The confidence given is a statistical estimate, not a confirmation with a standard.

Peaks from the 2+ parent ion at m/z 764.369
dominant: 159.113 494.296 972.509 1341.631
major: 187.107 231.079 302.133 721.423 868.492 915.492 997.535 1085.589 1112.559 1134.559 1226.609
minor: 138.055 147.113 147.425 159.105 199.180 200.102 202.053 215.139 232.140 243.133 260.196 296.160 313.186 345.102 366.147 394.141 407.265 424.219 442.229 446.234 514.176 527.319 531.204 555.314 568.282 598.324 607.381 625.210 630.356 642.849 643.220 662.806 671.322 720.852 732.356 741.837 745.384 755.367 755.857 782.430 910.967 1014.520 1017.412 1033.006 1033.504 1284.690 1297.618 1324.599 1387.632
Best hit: SVDNDEFNISFIK (confident)
Modifications: none | Formula: C68H102N16O24 | Bond coverage: 12 of 12 | Observed mass: 1526.723 Da | Order not shown by the fragments: none
Peak assignments:
ion	m/z
y1	147.113
a2	159.113
b2	187.107
y2	260.196
b3	302.133
DND internal	345.102
y3	407.265
y4	494.296
b5-NH3	514.176
b5	531.204
y5	607.381
b6-NH3	643.220
y11-NH3 2+	662.806
y11 2+	671.322
y12 2+	720.852
y6	721.423
precursor-H2O 2+	755.367
precursor-NH3 2+	755.857
y7	868.492
y8	997.535
b9-NH3	1017.412
y9	1112.559
y10	1226.609
y11-NH3	1324.599
y11	1341.631

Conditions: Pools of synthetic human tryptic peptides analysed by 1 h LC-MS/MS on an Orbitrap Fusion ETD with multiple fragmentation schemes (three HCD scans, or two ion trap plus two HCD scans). Sample conditions: run type: standard. The method of fragmentation was HCD. Material: synthetic peptides.